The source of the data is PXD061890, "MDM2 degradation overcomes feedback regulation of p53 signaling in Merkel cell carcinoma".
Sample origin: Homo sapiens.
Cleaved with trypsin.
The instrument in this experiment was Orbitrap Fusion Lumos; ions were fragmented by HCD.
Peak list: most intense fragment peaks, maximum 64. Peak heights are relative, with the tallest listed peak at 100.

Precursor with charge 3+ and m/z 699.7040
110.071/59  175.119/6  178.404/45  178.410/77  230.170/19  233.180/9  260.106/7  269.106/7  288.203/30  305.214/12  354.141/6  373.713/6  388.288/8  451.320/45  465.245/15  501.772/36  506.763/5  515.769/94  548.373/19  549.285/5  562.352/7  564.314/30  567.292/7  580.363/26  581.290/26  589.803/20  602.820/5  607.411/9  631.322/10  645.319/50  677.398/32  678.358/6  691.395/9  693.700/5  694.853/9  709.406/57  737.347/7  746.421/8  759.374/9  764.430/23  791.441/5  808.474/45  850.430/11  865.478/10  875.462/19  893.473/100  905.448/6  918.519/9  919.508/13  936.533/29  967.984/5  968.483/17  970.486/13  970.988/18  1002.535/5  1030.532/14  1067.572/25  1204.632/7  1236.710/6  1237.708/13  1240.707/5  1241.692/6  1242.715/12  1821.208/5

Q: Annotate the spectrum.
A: {"451.32": "y1", "580.36": "y2", "709.41": "y3", "808.47": "y4", "936.53": "y5", "1067.57": "y6", "1204.63": "y7", "602.82": "y7++", "465.25": "b1", "564.31": "b2", "677.40": "b3", "764.43": "b4", "893.47": "b5", "1030.53": "b6", "515.77": "b6++", "581.29": "b7++", "645.32": "b8++", "694.85": "b9++", "759.37": "b10++", "562.35": "y2-H2O", "691.40": "y3-H2O", "791.44": "y4-NH3", "918.52": "y5-H2O", "919.51": "y5-NH3", "746.42": "b4-H2O", "875.46": "b5-H2O", "506.76": "b6-H2O++", "865.48": "a5", "1002.54": "a6", "693.70": "precursor-H2O+++", "260.11": "internal MQ", "269.11": "internal HM", "354.14": "internal SEH", "110.07": "immonium H", "305.21": "tag ion"}

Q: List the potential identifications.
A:
  [TMTpro]-C[Carbamidomethyl]VISEHMQVEEK[TMTpro], 0.99

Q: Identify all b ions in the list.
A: b1, b2, b3, b4, b5, b6, b7, b8, b9 and b10.